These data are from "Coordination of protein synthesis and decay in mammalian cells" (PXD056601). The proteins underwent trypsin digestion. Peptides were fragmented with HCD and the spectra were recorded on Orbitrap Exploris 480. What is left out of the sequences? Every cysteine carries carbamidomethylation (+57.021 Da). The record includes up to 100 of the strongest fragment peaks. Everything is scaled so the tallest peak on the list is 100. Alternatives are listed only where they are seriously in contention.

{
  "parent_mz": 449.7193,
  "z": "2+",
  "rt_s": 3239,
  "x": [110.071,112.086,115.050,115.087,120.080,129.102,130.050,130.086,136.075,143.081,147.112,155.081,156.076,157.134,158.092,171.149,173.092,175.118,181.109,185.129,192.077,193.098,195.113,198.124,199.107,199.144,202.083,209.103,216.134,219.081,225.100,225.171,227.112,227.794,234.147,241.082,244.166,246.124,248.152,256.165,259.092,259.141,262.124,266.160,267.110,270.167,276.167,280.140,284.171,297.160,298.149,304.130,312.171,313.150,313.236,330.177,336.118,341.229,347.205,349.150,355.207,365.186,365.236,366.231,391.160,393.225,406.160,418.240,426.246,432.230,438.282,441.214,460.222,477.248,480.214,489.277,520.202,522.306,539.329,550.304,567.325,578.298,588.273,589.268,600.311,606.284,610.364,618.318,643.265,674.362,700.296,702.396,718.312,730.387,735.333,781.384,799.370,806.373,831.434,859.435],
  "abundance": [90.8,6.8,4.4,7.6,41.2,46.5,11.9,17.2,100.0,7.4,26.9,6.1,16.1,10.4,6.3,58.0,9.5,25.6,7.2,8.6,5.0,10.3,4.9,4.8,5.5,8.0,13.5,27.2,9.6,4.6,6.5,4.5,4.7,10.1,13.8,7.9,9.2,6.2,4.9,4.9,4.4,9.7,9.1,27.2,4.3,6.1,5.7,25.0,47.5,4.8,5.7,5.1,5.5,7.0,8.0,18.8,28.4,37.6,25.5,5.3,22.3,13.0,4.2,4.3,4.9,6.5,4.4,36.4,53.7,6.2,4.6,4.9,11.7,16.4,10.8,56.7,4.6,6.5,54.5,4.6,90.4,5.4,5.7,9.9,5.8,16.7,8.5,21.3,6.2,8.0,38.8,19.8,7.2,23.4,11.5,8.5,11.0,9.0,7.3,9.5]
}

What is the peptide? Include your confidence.
VVGYDMSK
Confidence: 0.99

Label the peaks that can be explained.
y_1 +K (147.112), y_2 +S (234.147), y_3 +M (365.186), y_4 +D (480.214), y_5 +Y (643.265), y_6 +G (700.296), y_7 +V (799.370), b_2 +VV (199.144), b_3 +G (256.165), y_1-H2O (129.102), y_1-NH3 (130.086), y_2-H2O (216.134), a_2 (171.149), p-NH3++ (441.214), imm(Y) (136.075)
Probably co-isolated: RLAPEYEAAATR, 3+, precursor 449.90. Ions: y_1 (175.118), y_2 (276.167), b_3 (341.229), y_3 (347.205), y_4 (418.240), b_4 (438.282), y_5 (489.277), b_5 (567.325), y_6 (618.318), b_6 (730.387), y_7 (781.384), b_7 (859.435)